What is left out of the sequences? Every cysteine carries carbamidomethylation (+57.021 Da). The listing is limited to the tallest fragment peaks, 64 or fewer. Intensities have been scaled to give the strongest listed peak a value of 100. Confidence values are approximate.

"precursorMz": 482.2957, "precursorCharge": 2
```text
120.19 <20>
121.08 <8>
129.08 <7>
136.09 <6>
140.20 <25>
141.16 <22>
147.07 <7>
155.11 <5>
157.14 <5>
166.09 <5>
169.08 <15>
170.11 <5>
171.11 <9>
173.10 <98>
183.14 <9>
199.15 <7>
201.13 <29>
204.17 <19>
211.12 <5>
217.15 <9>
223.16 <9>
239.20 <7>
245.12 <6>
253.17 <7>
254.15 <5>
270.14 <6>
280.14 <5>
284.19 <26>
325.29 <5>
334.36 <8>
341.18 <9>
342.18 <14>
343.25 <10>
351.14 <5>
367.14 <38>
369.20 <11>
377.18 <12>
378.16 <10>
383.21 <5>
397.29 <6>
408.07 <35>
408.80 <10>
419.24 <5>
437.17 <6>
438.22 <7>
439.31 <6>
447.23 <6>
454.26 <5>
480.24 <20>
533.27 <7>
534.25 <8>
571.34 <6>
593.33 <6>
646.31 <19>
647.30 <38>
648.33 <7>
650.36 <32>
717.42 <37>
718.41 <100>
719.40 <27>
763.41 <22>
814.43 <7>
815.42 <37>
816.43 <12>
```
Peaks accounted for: y1 +K 147.07 | y2 +G 204.17 | y3 +Y 367.14 | y4 +L 480.24 | y5 +I 593.33 | y6 +G 650.36 | y7 +L 763.41 | b2 +SL 201.13 | y1-H2O 129.08 | b2-H2O 183.14 | a2 173.10 | immonium Y 136.09
ID: SLLGILYGK
Conf.: confident
Alternative assignments: none close
PTMs: none
Formula: C46H78N10O12
Share of listed intensity explained: 30%
Backbone bonds with an ion: 7 of 8
Peptide ends: one end was not made by the enzyme

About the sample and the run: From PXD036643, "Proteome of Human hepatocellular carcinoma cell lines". Origin (species): Homo sapiens. Conditions of this sample: run type: fraction series; strain: HCCLM3; material: cultured cells; health: hepatocellular carcinoma; medium: DMEM with 10% fetal bovine serum; extract: whole-cell lysate tryptic peptides, high-pH reversed-phase fractionated; fraction: 1. Proteins were cut into peptides with trypsin. The spectra come from Q Exactive HF, and fragmentation was by HCD. Fragment masses are of low resolution, good to about 0.5 m/z.